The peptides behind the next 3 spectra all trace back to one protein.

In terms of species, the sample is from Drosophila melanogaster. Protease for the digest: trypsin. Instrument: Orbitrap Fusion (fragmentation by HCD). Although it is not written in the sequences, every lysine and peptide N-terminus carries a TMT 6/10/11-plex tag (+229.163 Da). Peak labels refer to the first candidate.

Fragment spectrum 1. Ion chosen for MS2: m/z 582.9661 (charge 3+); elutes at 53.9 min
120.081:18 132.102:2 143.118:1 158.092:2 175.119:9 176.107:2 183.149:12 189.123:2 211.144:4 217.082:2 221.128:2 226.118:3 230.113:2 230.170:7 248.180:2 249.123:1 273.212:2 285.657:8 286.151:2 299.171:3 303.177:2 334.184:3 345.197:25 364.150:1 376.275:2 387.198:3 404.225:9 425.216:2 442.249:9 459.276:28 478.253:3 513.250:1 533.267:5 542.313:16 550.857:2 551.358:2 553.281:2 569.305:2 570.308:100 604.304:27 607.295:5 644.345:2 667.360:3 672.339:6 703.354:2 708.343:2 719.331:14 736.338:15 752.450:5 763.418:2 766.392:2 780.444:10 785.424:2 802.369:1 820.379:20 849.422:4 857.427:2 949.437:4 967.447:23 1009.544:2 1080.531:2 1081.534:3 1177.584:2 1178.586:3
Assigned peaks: Imm-F = 120.081 | y1-NH3 = 158.092 | y1 = 175.119 | PL-CO internal = 183.149 | PL internal = 211.144 | TD internal = 217.082 | FT-CO internal = 221.128 | PQ internal = 226.118 | TQ internal = 230.113 | whole tag = 230.170 | FT internal = 249.123 | y2-NH3 = 286.151 | y2 = 303.177 | b1 = 345.197 | FTD internal = 364.150 | y3-NH3 = 387.198 | y3 = 404.225 | b2 = 442.249 | y4 = 533.267 | a3 = 542.313 | b3-NH3 = 553.281 | b3 = 570.308 | y5 = 604.304 | b4 = 667.360 | y6 = 719.331 | a5 = 752.450 | b5-NH3 = 763.418 | b5 = 780.444 | y7-H2O = 802.369 | y7 = 820.379 | y8-H2O = 949.437 | y8 = 967.447 | y9 = 1080.531 | y9 13C = 1081.534 | y10 = 1177.584 | y10 13C = 1178.586
Candidate: DPQPLFTDAETQR, confident

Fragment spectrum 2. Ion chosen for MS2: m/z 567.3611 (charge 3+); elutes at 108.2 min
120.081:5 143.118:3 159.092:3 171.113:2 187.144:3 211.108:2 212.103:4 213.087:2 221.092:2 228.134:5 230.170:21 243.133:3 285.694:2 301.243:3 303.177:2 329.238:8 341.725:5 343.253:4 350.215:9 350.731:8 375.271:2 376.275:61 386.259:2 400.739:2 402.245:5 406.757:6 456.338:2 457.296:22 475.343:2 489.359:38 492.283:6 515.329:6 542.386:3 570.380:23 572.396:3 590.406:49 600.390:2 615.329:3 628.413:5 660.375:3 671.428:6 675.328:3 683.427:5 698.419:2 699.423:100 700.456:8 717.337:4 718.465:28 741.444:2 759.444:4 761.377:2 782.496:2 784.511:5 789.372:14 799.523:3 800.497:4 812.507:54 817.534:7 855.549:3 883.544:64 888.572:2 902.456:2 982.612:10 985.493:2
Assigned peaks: AV-CO internal = 143.118 | AV internal = 171.113 | VQ internal = 228.134 | whole tag = 230.170 | LE internal = 243.133 | a1 = 301.243 | b1 = 329.238 | y4-H2O 2+ = 350.731 | y1 = 376.275 | b2 = 457.296 | y2 = 489.359 | a3 = 542.386 | b3 = 570.380 | y3-H2O = 572.396 | y3 = 590.406 | a4 = 671.428 | b4 = 699.423 | y4-H2O = 700.456 | y4 = 718.465 | a5 = 784.511 | y5-H2O = 799.523 | b5 = 812.507 | y5 = 817.534 | a6 = 855.549 | b6 = 883.544 | y6 = 888.572 | b7 = 982.612
Candidate: VQLELAVQTLK, confident

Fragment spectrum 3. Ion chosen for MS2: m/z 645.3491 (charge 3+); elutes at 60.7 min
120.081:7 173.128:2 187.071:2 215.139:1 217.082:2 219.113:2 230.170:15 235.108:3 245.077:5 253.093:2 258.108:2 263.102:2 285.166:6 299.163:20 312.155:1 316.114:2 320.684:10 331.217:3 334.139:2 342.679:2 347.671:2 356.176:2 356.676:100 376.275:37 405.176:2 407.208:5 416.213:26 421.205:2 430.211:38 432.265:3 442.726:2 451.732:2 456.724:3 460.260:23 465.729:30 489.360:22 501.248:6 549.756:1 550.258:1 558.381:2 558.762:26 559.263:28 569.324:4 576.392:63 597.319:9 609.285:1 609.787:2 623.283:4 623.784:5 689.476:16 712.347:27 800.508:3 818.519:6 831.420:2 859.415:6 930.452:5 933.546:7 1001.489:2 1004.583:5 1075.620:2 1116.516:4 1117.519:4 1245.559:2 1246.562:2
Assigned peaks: Imm-F = 120.081 | AD internal = 187.071 | DE-CO internal = 217.082 | FA internal = 219.113 | whole tag = 230.170 | DF-CO internal = 235.108 | DE internal = 245.077 | HD internal = 253.093 | AAD internal = 258.108 | DF internal = 263.102 | b3 2+ = 299.163 | ADE internal = 316.114 | b1 = 331.217 | DFA internal = 334.139 | b4-H2O 2+ = 347.671 | b4 2+ = 356.676 | y1 = 376.275 | DFAA internal = 405.176 | b5-H2O 2+ = 421.205 | b5 2+ = 430.211 | a2 = 432.265 | b6-H2O 2+ = 456.724 | b2 = 460.260 | b6 2+ = 465.729 | y2 = 489.360 | b7 2+ = 501.248 | b8-H2O 2+ = 549.756 | b8-H2O 2+ 13C = 550.258 | y3-H2O = 558.381 | b8 2+ = 558.762 | b8 2+ 13C = 559.263 | a3 = 569.324 | y3 = 576.392 | b3 = 597.319 | b9 2+ = 623.283 | b9 2+ 13C = 623.784 | y4 = 689.476 | b4 = 712.347 | y5-H2O = 800.508 | y5 = 818.519 | a5 = 831.420 | b5 = 859.415 | b6 = 930.452 | y6 = 933.546 | b7 = 1001.489 | y7 = 1004.583 | y8 = 1075.620 | b8 = 1116.516 | b8 13C = 1117.519 | b9 = 1245.559 | b9 13C = 1246.562
Candidate: TEHDFAADEISLK, confident

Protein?
GH07821p (mRpS22, Q9VAY9).

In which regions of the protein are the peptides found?
DPQPLFTDAETQR (38-50), TEHDFAADEISLK (334-346), VQLELAVQTLK (361-371).

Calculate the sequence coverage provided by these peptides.
37 of 393 residues (9%).